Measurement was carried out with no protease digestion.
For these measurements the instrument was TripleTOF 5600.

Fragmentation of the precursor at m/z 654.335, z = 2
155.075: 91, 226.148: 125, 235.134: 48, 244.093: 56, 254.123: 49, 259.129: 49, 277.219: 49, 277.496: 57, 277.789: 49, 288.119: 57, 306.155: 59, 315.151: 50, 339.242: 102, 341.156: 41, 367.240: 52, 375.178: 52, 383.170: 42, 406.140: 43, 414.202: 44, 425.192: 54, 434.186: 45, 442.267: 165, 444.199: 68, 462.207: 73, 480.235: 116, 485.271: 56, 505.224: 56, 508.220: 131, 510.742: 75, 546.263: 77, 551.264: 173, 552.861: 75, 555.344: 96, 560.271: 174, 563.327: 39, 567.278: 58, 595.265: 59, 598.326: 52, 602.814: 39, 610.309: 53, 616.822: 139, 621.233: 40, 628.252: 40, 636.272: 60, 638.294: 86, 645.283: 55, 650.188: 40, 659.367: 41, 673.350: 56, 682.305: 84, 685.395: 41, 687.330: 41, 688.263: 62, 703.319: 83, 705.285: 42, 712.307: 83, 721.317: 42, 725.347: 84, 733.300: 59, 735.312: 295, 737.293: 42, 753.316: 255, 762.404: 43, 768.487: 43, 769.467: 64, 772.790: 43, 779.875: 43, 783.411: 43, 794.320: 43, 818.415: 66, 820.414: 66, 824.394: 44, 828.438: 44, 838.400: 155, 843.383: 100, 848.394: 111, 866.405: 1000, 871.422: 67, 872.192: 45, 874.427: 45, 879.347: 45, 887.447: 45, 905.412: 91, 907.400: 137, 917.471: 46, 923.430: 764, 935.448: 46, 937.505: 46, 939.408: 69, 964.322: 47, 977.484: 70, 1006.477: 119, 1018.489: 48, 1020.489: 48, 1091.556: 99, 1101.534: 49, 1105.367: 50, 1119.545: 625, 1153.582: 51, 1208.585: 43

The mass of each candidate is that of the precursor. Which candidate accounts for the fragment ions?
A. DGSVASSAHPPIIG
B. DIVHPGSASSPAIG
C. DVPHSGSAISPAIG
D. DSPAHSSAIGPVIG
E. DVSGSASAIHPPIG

Answer: D
Matched b and y fragment ions: 4 for A, 3 for B, 3 for C, 13 for D and 3 for E.

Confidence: 99%
Fragment annotation:
b9: 866.405
b10: 923.430
b12: 1119.545
b8-H2O: 735.312
b8: 753.316
b12++: 560.271
b12-H2O++: 551.264
y5: 442.267
b13++: 616.822
b5: 508.220
b9-H2O: 848.394
a12: 1091.556
y6: 555.344
b10-H2O: 905.412
b11++: 510.742
b10++: 462.207
internal-PAH: 306.155
b12-H2O: 1101.534
b11: 1020.489
y10: 937.505
internal-AHSS: 383.170